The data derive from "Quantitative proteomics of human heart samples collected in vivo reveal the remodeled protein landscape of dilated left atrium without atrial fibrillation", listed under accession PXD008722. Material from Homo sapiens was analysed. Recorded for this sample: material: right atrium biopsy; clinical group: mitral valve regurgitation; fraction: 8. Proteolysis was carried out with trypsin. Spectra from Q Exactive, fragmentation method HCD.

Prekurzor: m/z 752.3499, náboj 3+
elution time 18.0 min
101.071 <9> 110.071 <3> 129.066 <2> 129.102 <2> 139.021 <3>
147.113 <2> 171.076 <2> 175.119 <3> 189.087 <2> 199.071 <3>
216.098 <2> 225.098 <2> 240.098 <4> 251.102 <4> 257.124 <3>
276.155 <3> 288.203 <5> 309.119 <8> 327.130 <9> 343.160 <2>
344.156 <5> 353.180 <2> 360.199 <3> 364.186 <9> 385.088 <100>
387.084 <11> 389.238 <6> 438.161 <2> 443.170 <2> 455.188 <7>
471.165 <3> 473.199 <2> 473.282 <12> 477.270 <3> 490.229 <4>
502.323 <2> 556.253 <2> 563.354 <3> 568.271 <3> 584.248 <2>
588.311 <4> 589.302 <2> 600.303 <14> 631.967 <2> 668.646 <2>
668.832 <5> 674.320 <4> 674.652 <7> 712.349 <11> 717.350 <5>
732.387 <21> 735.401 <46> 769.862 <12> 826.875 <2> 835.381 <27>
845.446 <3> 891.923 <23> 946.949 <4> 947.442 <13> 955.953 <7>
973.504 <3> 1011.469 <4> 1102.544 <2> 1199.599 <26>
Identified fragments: 175.119 y1 +R, 360.199 y3 +GQ, 473.282 y4 +I, 588.311 y5 +D, 717.350 y6 +E, 845.446 y7 +K, 973.504 y8 +Q, 1102.544 y9 +E, 1199.599 y10 +P, 600.303 y10 2+, 668.832 y11 2+ +H, 712.349 y12 2+ +S, 835.381 y14 2+ +MD, 891.923 y15 2+ +L, 955.953 y16 2+ +Q, 473.199 b4, 826.875 y14-NH3 2+, 946.949 y16-H2O 2+, 947.442 y16-NH3 2+, 1011.469 y17-NH3 2+, 199.071 b2-H2O, 327.130 b3-H2O, 455.188 b4-H2O, 568.271 b5-H2O, 189.087 a2, 216.098 int. SQ, 225.098 int. SH, 257.124 int. QQ, 344.156 int. SQQ, 471.165 int. MDSH, 101.071 imm. Q, 110.071 imm. H
Possible peptides:
- ESQQLMDSHPEQKEDIGQR (near certain, 99%)
Molecular formula: C91H147N29O36S
Error: -0.2 ppm
Share of listed intensity explained: 44%
Backbone bonds with an ion: 14 of 18
Species: Homo sapiens
Measured neutral mass: 2254.028 Da